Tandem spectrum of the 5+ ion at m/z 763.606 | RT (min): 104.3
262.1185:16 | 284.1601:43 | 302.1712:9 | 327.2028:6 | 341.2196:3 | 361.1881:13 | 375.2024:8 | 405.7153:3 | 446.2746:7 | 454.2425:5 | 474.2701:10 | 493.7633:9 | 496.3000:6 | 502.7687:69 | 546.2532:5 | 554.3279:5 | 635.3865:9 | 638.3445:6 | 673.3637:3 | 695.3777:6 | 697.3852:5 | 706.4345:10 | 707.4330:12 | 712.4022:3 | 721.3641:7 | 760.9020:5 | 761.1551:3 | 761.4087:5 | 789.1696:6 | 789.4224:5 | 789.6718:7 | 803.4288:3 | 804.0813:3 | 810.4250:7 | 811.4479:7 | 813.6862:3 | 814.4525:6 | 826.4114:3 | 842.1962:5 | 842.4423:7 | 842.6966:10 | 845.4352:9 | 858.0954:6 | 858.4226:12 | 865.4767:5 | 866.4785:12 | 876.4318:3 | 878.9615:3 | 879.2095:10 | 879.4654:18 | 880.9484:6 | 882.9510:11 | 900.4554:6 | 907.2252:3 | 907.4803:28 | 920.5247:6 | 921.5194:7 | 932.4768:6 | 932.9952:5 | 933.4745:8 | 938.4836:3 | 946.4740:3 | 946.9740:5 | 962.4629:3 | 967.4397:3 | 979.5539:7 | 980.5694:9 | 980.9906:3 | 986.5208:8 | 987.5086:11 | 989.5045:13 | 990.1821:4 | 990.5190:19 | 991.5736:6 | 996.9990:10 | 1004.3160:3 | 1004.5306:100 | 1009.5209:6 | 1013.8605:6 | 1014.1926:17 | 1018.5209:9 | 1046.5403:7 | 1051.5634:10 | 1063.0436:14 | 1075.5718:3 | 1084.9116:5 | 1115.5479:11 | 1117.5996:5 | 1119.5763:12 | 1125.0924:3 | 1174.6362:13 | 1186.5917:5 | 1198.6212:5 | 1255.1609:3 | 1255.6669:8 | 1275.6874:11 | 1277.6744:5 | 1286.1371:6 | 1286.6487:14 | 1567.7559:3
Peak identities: 673.36 (y5) | 810.43 (y6) | 405.72 (y6++) | 907.48 (y7) | 454.24 (y7++) | 1004.53 (y8) | 502.77 (y8++) | 1117.60 (y9) | 1174.64 (y10) | 1275.69 (y11) | 638.34 (y11++) | 845.44 (y15++) | 880.95 (y16++) | 946.47 (y17++) | 997.00 (y18++) | 1046.54 (y19++) | 1286.14 (y24++) | 900.46 (y25+++) | 990.18 (y28+++) | 1013.86 (y29+++) | 1051.56 (y30+++) | 302.17 (b3) | 986.52 (y8-H2O) | 987.51 (y8-NH3) | 493.76 (y8-H2O++) | 284.16 (b3-H2O) | 546.25 (b5-NH3) | 262.12 (internal FN) | 327.20 (internal NVI) | 341.22 (internal VIAG) | 361.19 (internal FNV) | 375.20 (internal LFN) | 474.27 (internal LFNV) | 721.36 (internal PPHELF) | 946.97 (y17++ M+1) | 1014.19 (y29+++ M+1) | 1286.65 (y24++ M+1)
Rank 1: STLFNVIAGVLKPTSGHVTMAGEDITGLPPHELFHK
Confidence in the match: very strong, 99%
PTMs: none
Chemical formula: C173H273N45O50S
Intensity explained: 55%
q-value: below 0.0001
Source protein: Amino acid/amide ABC transporter ATP-binding protein 1, HAAT family (Pden_3931, A1B903)
Taxon: Paracoccus denitrificans

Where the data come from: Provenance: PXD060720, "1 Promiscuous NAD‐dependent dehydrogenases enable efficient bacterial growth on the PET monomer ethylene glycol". The sample comes from Paracoccus denitrificans SD1. Experimental condition: material: cells. Digestion protease: trypsin. Acquired on Orbitrap Exploris 480 with HCD.